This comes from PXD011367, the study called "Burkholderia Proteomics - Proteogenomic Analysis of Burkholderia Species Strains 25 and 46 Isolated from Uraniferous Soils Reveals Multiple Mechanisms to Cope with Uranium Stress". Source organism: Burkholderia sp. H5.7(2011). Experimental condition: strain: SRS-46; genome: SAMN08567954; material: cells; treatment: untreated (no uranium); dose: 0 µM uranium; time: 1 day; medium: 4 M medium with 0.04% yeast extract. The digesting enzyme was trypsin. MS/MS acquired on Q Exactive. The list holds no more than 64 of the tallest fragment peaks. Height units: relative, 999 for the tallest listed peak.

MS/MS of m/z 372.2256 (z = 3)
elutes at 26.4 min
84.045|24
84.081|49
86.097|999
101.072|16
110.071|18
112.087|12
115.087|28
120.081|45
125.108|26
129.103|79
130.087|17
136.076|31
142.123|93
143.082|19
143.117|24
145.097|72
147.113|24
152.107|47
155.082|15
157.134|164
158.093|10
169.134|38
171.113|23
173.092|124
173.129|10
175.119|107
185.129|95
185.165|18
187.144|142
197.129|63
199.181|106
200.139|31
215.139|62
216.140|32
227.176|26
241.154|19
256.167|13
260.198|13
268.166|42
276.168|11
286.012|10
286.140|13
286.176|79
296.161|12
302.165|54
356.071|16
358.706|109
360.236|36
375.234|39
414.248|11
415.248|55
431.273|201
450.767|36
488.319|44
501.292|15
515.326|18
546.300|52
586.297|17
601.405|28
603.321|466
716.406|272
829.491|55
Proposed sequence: LTALIGDAGKR [almost certain, 99%]
Modified residues: none | Formula: C48H87N15O15 | Calculated monoisotopic mass: 1113.6506 Da | Explained intensity: 82% | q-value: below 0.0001 | Residues the ladder does not order: G9-K10
Fragment assignments: 84.08 immonium K-NH3; 86.10 immonium L/I; 112.09 immonium R-NH3; 143.12 IG-CO internal; 145.10 TA-CO internal; 155.08 TA-H2O internal; 157.13 AL-CO internal; 158.09 y1-NH3; 171.11 IG internal; 173.09 TA internal; 175.12 y1; 185.13 AL internal; 187.14 a2; 197.13 b2-H2O; 199.18 LI-CO internal; 215.14 b2; 216.14 y4++; 227.18 LI internal; 268.17 b3-H2O; 286.14 IGD internal; 286.18 b3; 302.17 y6++; 358.71 y7++; 360.24 y3; 414.25 y4-NH3; 415.25 y8++; 431.27 y4; 450.77 y9++; 501.29 y10++; 546.30 y5; 586.30 y6-NH3; 603.32 y6; 716.41 y7; 829.49 y8